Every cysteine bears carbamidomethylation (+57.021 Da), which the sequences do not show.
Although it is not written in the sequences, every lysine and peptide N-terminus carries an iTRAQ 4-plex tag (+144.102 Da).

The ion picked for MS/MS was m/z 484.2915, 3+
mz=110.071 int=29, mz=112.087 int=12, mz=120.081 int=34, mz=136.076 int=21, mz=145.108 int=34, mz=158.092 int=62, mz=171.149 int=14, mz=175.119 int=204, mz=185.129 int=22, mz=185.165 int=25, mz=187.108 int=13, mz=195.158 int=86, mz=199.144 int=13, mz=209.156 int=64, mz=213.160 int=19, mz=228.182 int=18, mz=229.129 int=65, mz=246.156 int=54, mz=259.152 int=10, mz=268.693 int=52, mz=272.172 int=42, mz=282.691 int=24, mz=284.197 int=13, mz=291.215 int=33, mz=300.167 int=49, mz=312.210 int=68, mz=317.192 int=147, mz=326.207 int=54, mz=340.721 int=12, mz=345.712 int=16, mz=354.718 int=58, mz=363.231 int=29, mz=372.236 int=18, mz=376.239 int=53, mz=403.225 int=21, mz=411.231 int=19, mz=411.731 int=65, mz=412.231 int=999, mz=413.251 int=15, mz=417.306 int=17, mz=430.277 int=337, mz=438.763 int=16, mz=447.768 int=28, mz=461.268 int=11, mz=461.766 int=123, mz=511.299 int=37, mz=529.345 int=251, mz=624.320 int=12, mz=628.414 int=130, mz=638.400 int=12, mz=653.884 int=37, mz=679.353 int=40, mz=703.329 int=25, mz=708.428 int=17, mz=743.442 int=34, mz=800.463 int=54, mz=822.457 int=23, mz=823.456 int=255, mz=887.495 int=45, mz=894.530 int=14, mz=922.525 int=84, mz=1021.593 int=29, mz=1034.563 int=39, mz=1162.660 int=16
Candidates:
#1 KFSGDVVLAAR (0.99)
Elemental formula: C60[13C]6H111N17[15N]2O17
Precursor mass error: -1.4 ppm
Share of listed intensity explained: 82%
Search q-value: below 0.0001
Measured neutral mass: 1449.853 Da
Fragment annotation:
* 175.119 = y1
* 246.156 = y2
* 317.192 = y3
* 430.277 = y4
* 529.345 = y5
* 628.414 = y6
* 743.442 = y7
* 800.463 = y8
* 887.495 = y9
* 1034.563 = y10
* 417.306 = b1
* 209.156 = b1^2
* 282.691 = b2^2
* 326.207 = b3^2
* 708.428 = b4
* 354.718 = b4^2
* 823.456 = b5
* 412.231 = b5^2
* 922.525 = b6
* 461.766 = b6^2
* 1021.593 = b7
* 511.299 = b7^2
* 158.092 = y1-NH3
* 229.129 = y2-NH3
* 300.167 = y3-NH3
* 413.251 = y4-NH3
* 345.712 = b4-H2O^2
* 403.225 = b5-H2O^2
* 894.530 = a6
* 171.149 = VV-CO internal
* 185.129 = LA internal
* 185.165 = VL-CO internal
* 199.144 = VV internal
* 213.160 = VL internal
* 284.197 = VLA internal
* 112.087 = imm. R-NH3
* 120.081 = imm. F
* 145.108 = whole tag

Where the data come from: Material from Mus musculus was analysed. Conditions of this sample: material: sperm; itraq mix: Cmtm4 knockout and wild type. The enzyme used for digestion was trypsin. Which instrument? Q Exactive.